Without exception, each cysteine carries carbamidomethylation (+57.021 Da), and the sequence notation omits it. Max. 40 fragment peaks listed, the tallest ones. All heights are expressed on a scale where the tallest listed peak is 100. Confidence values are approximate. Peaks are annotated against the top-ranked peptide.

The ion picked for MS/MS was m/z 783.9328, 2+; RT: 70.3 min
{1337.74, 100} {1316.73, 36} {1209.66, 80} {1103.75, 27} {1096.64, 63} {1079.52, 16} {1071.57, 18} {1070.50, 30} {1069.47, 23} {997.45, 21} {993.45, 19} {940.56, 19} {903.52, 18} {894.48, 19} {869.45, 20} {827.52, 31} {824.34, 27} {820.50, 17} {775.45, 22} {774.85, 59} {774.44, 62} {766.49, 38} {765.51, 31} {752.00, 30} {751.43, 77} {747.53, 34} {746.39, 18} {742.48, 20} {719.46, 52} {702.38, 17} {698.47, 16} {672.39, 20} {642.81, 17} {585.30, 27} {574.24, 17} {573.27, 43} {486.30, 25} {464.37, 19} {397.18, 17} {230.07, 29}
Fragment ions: 1337.74 (b12); 1209.66 (b11); 1096.64 (b10); 774.44 (prec-H2O++); 1316.73 (y12); 827.52 (y8); 230.07 (y2); 1103.75 (y10); 997.45 (b9); 869.45 (b7); 464.37 (b4); 940.56 (y9); 698.47 (y7); 1079.52 (b10-NH3)
Sequence: LHNVYLEGAVLKPN (prob. 99%)
Modified residues: none
Precursor mass error: -3.5 ppm
Bonds covered: 9 of 13
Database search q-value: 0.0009
Protein match: fructose-bisphosphate aldolase (AB1Y20_017193, A0AB34IAX9)
Protein positions: 234-247
Organism: Prymnesium parvum
Observed mass: 1565.851 Da
Termini: one end was not made by the enzyme
Residues the ladder does not order: L1-H2, N3-V4, G8-A9, P13-N14

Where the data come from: The biological material was derived from Prymnesium parvum. Recorded for this sample: strain: 12B1; material: lyophilized cell pellet; extract: tryptic peptides (urea/SDS lysate). Enzyme: trypsin. For these measurements the instrument was Orbitrap Fusion and fragmentation was done by CID. Low-resolution MS/MS; allow 0.5 m/z on fragment masses.